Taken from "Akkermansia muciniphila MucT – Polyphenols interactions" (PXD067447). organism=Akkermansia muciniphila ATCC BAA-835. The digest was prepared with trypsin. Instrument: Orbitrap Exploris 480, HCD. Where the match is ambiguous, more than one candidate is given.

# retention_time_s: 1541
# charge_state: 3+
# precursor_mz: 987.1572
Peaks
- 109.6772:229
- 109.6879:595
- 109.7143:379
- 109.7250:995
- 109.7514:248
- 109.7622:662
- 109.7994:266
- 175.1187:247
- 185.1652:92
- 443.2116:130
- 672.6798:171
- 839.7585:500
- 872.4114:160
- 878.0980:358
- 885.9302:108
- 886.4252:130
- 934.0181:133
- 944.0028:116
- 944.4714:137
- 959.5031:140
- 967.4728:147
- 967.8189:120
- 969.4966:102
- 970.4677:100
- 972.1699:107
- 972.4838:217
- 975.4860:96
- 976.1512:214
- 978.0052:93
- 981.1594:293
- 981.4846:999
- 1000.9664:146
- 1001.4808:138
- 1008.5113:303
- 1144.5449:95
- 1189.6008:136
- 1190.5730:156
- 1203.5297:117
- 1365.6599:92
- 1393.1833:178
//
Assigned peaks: 175.1187 y1 +R, 1189.6008 y10, 944.0028 y16^2+, 1008.5113 y17^2+ +E, 878.0980 y23^3+, 443.2116 b4, 885.9302 b16^2+, 1000.9664 b18^2+ +TE, 1393.1833 b25^2+, 1144.5449 y20-17^2+, 1365.6599 y24-17^2+, 185.1652 a2, 981.1594 precursor-18^3+, 981.4846 precursor-17^3+, 886.4252 b16^2+ isotope
Interpretation: LVDDVLACDEARRNAETEKQALQSER
Confidence: 0.60
Observed mass: 2958.450 Da